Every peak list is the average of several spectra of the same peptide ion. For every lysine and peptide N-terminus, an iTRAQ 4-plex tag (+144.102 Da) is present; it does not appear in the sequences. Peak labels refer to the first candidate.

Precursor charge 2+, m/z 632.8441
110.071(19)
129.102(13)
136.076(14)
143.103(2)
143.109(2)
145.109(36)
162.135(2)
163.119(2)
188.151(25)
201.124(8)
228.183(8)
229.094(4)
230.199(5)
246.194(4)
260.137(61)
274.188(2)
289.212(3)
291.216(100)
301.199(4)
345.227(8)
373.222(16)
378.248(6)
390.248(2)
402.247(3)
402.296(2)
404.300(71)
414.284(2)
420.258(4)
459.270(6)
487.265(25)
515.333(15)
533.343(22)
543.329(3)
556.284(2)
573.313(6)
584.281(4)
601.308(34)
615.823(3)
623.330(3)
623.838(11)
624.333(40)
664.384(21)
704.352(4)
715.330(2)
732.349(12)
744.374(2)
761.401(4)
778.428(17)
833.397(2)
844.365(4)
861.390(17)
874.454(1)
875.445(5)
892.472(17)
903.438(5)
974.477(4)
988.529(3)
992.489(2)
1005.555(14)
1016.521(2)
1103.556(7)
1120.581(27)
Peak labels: y1 at 291.216; y2 at 404.300; y3 at 533.343; y4 at 664.384; y5 at 778.428; y6 at 892.472; y7 at 1005.555; b1 at 260.137; b2 at 373.222; b3 at 487.265; b4 at 601.308; b5 at 732.349; b6 at 861.390; b7 at 974.477; y1-NH3 at 274.188; y3-H2O at 515.333; y5-NH3 at 761.401; y6-H2O at 874.454; y6-NH3 at 875.445; y7-NH3 at 988.529; b4-NH3 at 584.281; b6-NH3 at 844.365; a2 at 345.227; a3 at 459.270; a4 at 573.313; a5 at 704.352; a6 at 833.397; precursor-H2O++ at 623.838; precursor-NH3++ at 624.333; internal NN at 229.094; whole tag at 145.109
Potential peptides:
* DLNNMELK: near certain
Backbone bonds with an ion: 7 of 7 | Order taken from the database: none

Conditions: Biological source: Plasmodium falciparum. Precursor fragmentation: HCD.